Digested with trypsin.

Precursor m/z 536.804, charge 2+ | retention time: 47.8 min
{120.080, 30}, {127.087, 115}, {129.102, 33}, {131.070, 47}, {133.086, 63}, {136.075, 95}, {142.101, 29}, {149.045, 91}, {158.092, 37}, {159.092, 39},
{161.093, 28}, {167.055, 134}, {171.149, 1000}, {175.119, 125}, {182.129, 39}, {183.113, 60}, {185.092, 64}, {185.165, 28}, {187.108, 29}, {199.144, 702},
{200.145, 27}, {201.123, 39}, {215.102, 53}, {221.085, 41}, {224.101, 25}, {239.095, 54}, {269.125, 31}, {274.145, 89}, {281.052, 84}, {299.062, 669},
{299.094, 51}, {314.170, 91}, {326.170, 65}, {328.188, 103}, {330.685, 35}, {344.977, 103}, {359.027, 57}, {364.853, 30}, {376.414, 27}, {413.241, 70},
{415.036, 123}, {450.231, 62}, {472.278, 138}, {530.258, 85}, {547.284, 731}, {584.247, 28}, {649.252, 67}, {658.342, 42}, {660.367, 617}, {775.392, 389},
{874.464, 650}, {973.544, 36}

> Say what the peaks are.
[(175.119, "y1"), (450.231, "y4"), (547.284, "y5"), (274.145, "y5++"), (660.367, "y6"), (330.685, "y6++"), (775.392, "y7"), (874.464, "y8"), (199.144, "b2"), (413.241, "b4"), (158.092, "y1-NH3"), (530.258, "y5-NH3"), (171.149, "a2"), (185.092, "int PS"), (187.108, "int VD-CO"), (215.102, "int VD"), (314.170, "int VVD"), (326.170, "int DLP"), (328.188, "int VDL"), (200.145, "b2 13C")]

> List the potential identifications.
#1 VVVDLPSSTR, almost certain, 99%